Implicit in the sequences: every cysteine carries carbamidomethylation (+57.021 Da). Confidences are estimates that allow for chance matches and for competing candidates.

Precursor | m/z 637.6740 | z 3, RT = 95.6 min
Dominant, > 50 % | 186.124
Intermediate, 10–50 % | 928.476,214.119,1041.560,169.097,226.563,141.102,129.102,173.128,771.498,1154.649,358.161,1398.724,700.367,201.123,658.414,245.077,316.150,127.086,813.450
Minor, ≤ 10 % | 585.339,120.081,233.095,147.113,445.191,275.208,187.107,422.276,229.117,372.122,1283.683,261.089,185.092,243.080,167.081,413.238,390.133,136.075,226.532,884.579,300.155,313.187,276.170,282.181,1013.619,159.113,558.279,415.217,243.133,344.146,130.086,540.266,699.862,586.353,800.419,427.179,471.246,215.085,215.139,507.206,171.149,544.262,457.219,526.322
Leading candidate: NVVSLDELIDIDYFKK - very strong, 99%
Modified residues: none | Chemical formula: C88H139N19O28 | Explained intensity: 72% | Bonds covered: 13 of 15 | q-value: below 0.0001 | Protein: Methionine--tRNA ligase (metG, H9UC66) | Measured neutral mass: 1910.000 Da | Peptide ends: one end was not made by the enzyme | Stretches of unproven order: N1-V2, S4-L5
Ions assigned: 147.113 [y1 +K]; 275.208 [y2 +K]; 422.276 [y3 +F]; 585.339 [y4 +Y]; 700.367 [y5 +D]; 813.450 [y6 +I]; 928.476 [y7 +D]; 1041.560 [y8 +I]; 1154.649 [y9 +L]; 1283.683 [y10 +E]; 1398.724 [y11 +D]; 699.862 [y11++]; 214.119 [b2 +NV]; 313.187 [b3 +V]; 129.102 [y1-H2O]; 130.086 [y1-NH3]; 186.124 [a2]; 159.113 [int VS-CO]; 169.097 [int VS-H2O]; 173.128 [int SL-CO]; 187.107 [int VS]; 201.123 [int SL]; 215.139 [int EL-CO]; 229.117 [int LD]; 243.133 [int EL]; 245.077 [int DE]; 276.170 [int FK]; 316.150 [int SLD]; 344.146 [int DID]; 358.161 [int LDE]; 415.217 [int VSLD]; 445.191 [int SLDE]; 471.246 [int LDEL]; 507.206 [int DIDY]; 120.081 [F immonium]; 136.075 [Y immonium]

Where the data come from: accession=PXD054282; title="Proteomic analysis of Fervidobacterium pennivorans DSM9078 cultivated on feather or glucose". Organism(s): Fervidobacterium pennivorans DSM 9078. Proteins were extracted by bead-beating, briefly run into SDS-PAGE as a single band, alkylated and digested with trypsin. Peptides were analysed on an Orbitrap Exploris 480 in data-dependent mode and quantified by spectral counting. Sample details: strain: DSM 9078; genome: CP003260. Enzyme: trypsin. MS instrument: Orbitrap Exploris 480.